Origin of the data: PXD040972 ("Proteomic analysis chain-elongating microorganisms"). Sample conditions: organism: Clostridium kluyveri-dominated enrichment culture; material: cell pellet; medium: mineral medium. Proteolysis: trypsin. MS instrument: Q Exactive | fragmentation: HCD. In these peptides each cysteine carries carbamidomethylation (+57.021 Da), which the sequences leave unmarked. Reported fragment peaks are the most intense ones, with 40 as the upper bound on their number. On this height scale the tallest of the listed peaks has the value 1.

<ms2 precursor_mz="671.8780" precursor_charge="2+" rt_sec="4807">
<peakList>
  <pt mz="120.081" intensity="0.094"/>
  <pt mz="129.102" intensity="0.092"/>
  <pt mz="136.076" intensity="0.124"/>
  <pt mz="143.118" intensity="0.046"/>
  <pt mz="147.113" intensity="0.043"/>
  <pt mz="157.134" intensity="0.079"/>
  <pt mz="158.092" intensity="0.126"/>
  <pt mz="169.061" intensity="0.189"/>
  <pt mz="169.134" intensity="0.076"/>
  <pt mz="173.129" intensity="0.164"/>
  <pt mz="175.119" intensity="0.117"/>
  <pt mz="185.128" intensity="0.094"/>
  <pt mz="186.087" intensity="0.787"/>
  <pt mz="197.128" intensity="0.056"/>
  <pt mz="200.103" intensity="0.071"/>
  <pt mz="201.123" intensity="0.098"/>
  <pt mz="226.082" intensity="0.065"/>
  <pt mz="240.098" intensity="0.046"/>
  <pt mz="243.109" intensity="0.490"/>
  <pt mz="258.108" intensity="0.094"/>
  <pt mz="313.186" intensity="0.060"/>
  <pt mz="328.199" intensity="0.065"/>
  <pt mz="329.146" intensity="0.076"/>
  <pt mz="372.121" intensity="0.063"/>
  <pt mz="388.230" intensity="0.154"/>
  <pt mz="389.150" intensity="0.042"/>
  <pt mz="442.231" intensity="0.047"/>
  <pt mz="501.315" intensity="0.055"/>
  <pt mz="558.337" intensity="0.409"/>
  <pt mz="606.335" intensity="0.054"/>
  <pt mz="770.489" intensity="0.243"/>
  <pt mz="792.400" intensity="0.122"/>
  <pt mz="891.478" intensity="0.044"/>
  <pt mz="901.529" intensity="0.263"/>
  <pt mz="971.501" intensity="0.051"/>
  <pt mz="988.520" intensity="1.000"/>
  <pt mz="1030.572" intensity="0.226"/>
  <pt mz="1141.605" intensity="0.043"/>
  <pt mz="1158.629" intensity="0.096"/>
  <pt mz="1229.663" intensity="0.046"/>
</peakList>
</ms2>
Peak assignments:
175.119	y1 +R
388.230	y4 +GGV
501.315	y5 +I
558.337	y6 +G
770.489	y8 +VL
901.529	y9 +M
1030.572	y10 +E
1158.629	y11 +Q
1229.663	y12 +A
185.128	b2 +IA
313.186	b3 +Q
442.231	b4 +E
158.092	y1-NH3
1141.605	y11-NH3
606.335	y12-H2O²⁺
157.134	a2
329.146	internal-AQE
389.150	internal-QEM
Likeliest peptide: IAQEMVLGIGGVR
Conf.: 99%
Lower-ranked matches: none
Modified residues: none; Molecular formula: C58H103N17O17S; Calculated monoisotopic mass: 1341.7439 Da; Precursor mass error: -1.8 ppm; Intensity explained: 37%; Cleavages seen: 9 of 12; Measured neutral mass: 1341.741 Da